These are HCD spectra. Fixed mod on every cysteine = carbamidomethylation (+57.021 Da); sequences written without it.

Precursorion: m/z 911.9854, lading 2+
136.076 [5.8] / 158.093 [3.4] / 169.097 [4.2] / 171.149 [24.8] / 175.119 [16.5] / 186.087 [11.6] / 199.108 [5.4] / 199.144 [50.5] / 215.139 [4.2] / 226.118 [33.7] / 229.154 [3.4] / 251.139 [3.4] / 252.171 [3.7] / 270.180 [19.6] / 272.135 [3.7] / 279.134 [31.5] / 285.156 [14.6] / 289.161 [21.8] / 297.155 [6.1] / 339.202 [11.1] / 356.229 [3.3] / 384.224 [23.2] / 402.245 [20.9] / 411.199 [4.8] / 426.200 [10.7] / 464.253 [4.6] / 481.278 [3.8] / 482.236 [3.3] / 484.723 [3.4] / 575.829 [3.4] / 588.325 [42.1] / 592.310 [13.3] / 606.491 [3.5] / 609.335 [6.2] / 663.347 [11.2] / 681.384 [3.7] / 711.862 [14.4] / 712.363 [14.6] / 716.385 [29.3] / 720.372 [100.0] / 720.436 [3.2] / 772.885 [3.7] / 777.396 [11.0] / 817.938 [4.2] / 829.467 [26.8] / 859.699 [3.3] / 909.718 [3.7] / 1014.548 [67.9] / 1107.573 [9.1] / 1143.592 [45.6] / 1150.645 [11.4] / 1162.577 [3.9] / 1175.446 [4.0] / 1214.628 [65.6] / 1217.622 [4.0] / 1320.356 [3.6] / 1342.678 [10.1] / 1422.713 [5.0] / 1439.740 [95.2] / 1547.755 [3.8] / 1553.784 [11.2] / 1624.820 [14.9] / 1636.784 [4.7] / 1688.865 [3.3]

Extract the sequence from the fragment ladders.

For precursor m/z 911.9854 and charge 2+: neutral mass 1821.956 Da.

y series, C-terminal end first, starting from the mass of water plus a proton (19.018):
y1 175.119: +156.101 = R
y2 289.161: +114.042 = N
y3 402.245: +113.084 = L/I
y4 588.325: +186.080 = W
y5 716.385: +128.060 = Q
y6 829.467: +113.082 = L/I
y8 1014.548: +185.081 = a mass that would fit A + N, or G + Q
y9 1143.592: +129.044 = E
y10 1214.628: +71.036 = A
y11 1342.678: +128.050 = Q
y12 1439.740: +97.062 = P
y13 1553.784: +114.044 = N
y14 1624.820: +71.036 = A
Interval from the last y ion to the full peptide (MH+): 198.14 = possibly V + V

The b series goes from the N-terminus, and its starting value is a proton (1.007):
b2 199.144: +198.137 = possibly V + V
b3 270.180: +71.036 = A
b4 384.224: +114.044 = N
b5 481.278: +97.054 = P
b6 609.335: +128.057 = Q
b ion 1107.573: +498.238 = a gap of unknown composition

These singly charged ions give only part of the sequence: [gap 198.137]ANPQAE[gap 185.081]LQWLNR. L is written for L/I.

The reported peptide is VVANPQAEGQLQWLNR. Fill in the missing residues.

VV accounts for the 198.137 gap (calc. 198.137).
GQ accounts for the 185.081 gap (calc. 185.080).
Its calculated mass is 1821.949 Da, and the precursor gives 1821.956.

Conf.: almost certain, 99%
Ion assignments: 158.093: y1-NH3+; 171.149: a2+; 175.119: y1+; 186.087: internal-AN; 199.144: b2+; 226.118: internal-PQ; 252.171: b3-H2O+; 270.180: b3+; 272.135: y2-NH3+; 285.156: internal-VAN; 289.161: y2+; 297.155: internal-PQA; 356.229: a4+; 384.224: b4+; 402.245: y3+; 411.199: internal-ANPQ; 426.200: internal-PQAE; 464.253: b5-NH3+; 481.278: b5+; 588.325: y4+; 592.310: b6-NH3+; 609.335: b6+; 663.347: b7-NH3+; 711.862: y12-NH3++; 712.363: y12-NH3++ M+1; 716.385: y5+; 720.372: y12++; 777.396: y13++; 829.467: y6+; 1014.548: y8+; 1107.573: b11+; 1143.592: y9+; 1214.628: y10+; 1217.622: b12-H2O+; 1342.678: y11+; 1422.713: y12-NH3+; 1439.740: y12+; 1553.784: y13+; 1624.820: y14+